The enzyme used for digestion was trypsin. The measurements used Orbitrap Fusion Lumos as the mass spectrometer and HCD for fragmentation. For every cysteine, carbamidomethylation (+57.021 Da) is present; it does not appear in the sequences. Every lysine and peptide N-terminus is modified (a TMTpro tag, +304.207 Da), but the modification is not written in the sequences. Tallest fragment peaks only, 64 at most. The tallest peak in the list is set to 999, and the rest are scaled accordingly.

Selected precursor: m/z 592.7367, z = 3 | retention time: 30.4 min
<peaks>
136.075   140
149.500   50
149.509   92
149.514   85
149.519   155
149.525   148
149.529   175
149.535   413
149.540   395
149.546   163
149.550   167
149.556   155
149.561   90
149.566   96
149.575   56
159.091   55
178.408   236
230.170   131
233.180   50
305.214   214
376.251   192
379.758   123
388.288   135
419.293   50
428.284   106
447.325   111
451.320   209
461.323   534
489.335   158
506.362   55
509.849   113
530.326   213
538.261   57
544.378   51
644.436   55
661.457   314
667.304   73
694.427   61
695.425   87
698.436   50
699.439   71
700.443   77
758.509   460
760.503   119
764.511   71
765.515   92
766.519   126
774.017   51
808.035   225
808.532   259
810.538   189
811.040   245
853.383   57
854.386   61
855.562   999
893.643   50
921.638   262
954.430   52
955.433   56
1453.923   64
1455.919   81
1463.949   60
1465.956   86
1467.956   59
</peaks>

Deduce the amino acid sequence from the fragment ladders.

Since the precursor at m/z 592.7367 has charge 3+, its neutral mass is 1775.188 Da.

Reading from the C-terminal end, the y series starts at water plus a proton (19.018):
y1 451.320: +432.302 = K(+304.21)
y3 661.457: +210.137 = a gap that may be L/I + P (this step gives no order)
y4 758.509: +97.052 = P
y5 855.562: +97.053 = P
Delta (MH+ - last y): 920.63 = a gap, not read here

b ions: N-terminus first, starting mass one proton (1.007):
b1 376.251: +375.244 = A with the terminal +304.21
b2 489.335: +113.084 = L/I
b3 921.638: +432.303 = K(+304.21)

The steps fix ALKPP[210.137]K, where a mass stands for residues that they leave open. L is written for L/I.

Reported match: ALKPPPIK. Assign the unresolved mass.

210.137 = PI (calculated 210.137)
Calculated mass 1775.185 Da; observed 1775.188 Da.

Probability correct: 99%
Fragment annotation:
whole tag 305.21
b1 376.25
y4^2 379.76
y5^2 428.28
y1 451.32
b3^2 461.32
b2 489.34
b4^2 509.85
y6^2 644.44
y3 661.46
y4 758.51
y5 855.56
a3 893.64
b3 921.64